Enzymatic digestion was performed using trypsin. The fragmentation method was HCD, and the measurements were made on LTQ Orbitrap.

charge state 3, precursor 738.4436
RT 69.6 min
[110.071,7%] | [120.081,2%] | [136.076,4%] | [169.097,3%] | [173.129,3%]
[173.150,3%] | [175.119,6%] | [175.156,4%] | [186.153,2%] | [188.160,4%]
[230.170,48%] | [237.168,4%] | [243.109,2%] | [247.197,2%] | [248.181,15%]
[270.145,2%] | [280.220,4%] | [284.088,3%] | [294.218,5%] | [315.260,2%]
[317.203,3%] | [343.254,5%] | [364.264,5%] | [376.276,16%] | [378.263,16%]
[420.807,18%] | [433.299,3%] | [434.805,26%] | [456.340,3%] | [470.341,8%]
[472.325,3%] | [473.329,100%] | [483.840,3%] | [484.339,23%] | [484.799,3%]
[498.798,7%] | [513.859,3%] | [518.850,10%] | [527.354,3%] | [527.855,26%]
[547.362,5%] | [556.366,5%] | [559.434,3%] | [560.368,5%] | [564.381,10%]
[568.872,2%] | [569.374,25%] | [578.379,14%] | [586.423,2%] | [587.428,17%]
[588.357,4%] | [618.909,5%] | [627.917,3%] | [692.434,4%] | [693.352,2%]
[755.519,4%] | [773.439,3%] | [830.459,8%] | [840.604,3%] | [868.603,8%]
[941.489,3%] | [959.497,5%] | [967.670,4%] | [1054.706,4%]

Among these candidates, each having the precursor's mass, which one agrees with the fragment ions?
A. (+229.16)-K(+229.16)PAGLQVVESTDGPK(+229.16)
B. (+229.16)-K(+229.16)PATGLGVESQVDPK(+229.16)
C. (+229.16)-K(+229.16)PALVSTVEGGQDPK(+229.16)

C: (+229.16)-K(+229.16)PALVSTVEGGQDPK(+229.16).

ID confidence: 99%
Assignments:
- y1, 376.276
- y2, 473.329
- y2 2+, 237.168
- y3, 588.357
- y5, 773.439
- y6, 830.459
- y7, 959.497
- b1, 587.428
- b1 2+, 294.218
- b3, 755.519
- b3 2+, 378.263
- b4, 868.603
- b4 2+, 434.805
- b5, 967.670
- b5 2+, 484.339
- b6, 1054.706
- b6 2+, 527.855
- b7 2+, 578.379
- b8 2+, 627.917
- b9 2+, 692.434
- y7-H2O, 941.489
- b6-H2O 2+, 518.850
- b7-H2O 2+, 569.374
- b8-H2O 2+, 618.909
- a1, 559.434
- a4, 840.604
- internal-PA, 169.097
- internal-GGQ, 243.109
- intact tag, 230.170